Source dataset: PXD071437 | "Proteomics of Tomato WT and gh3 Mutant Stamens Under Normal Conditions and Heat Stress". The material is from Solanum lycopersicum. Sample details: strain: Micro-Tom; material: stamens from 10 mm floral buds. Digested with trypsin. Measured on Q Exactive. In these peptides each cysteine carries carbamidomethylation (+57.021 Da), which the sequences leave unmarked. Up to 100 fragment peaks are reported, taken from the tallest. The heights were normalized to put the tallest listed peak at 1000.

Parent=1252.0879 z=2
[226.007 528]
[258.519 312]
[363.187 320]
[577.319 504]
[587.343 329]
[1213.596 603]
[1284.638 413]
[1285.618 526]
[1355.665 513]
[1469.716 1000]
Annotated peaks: 1469.716 y14 | 1213.596 y11 | 1355.665 y13 | 577.319 y5 | 1284.638 y12 | 363.187 y3
Proposed sequence: ISM[Oxidation]SEEDLLNAAGETYSVTLSEK
Confidence in the match: probable
PTMs: oxidation on M3
Mass error: -2.8 ppm
Explained intensity: 66%
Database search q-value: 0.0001
Protein match: Plastocyanin, chloroplastic (PETE, P17340)
Location: 126-148
Neutral mass: 2502.161 Da
Order not shown by the fragments: I1-L9, G13-V18, T19-L20, S21-K23